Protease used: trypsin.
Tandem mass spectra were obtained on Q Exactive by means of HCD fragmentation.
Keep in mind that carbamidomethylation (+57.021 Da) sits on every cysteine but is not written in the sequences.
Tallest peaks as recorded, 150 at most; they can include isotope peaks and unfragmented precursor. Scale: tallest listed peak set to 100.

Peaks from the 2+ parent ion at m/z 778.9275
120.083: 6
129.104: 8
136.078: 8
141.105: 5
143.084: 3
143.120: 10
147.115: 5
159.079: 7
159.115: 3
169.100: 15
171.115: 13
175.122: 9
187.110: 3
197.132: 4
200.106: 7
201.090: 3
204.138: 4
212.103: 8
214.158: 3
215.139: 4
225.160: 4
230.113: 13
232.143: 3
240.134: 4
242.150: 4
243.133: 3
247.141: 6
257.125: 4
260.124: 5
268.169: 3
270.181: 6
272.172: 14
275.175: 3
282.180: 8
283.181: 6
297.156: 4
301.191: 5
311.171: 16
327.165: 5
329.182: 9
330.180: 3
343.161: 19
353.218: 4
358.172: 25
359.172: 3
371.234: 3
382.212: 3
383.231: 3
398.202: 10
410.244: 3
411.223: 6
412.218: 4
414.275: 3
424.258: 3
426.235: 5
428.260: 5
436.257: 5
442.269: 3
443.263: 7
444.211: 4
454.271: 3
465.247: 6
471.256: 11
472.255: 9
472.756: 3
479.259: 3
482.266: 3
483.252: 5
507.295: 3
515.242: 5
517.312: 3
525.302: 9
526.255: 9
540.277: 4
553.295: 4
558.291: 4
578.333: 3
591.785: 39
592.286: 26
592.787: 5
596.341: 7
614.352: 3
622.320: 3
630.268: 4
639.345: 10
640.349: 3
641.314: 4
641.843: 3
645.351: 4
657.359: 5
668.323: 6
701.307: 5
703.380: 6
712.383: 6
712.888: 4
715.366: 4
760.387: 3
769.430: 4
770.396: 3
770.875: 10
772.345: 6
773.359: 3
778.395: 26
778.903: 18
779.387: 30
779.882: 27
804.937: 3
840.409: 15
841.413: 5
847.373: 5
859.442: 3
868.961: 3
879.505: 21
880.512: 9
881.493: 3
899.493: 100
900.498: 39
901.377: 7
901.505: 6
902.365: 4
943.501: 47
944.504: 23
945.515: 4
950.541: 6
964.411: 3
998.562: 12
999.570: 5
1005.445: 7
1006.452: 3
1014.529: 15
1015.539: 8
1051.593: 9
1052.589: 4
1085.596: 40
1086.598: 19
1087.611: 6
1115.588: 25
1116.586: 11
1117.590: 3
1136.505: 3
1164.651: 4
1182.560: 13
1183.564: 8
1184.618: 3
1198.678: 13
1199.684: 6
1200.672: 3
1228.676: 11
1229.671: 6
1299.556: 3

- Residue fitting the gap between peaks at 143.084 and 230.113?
  Peak-to-peak difference 87.029; matches serine (S), residue mass 87.032.

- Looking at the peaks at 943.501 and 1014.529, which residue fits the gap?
  Gap 71.028: alanine (A), residue mass 71.037.

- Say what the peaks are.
  143.084,b2
175.122,y1
212.103,b3-H2O
230.113,b3
270.181,int. IGV
272.172,y2
311.171,b4-H2O
329.182,b4
371.234,y3
383.231,int. LTAP
424.258,b5-H2O
428.260,y4
442.269,b5
525.302,b6-H2O
558.291,y11++
596.341,b7-H2O
614.352,b7
879.505,y9-CH4SO
880.512,y9-CH4SO M+1
943.501,y9
944.504,y9 M+1
945.515,y9 M+2
950.541,y10-CH4SO
1014.529,y10
1015.539,y10 M+1
1051.593,y11-CH4SO
1052.589,y11-CH4SO M+1
1115.588,y11
1116.586,y11 M+1
1117.590,y11 M+2
1228.676,y12
1229.671,y12 M+1

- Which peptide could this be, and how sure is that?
  AASVLTAPM[+15.9949]ASIGVPR
Match probability: 99%

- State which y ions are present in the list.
  y1, y2, y3, y4, y9, y10, y11 and y12.

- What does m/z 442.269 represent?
  For m/z 442.269, the assignment is b5: the first 5 residues (AASVL), charge 1+.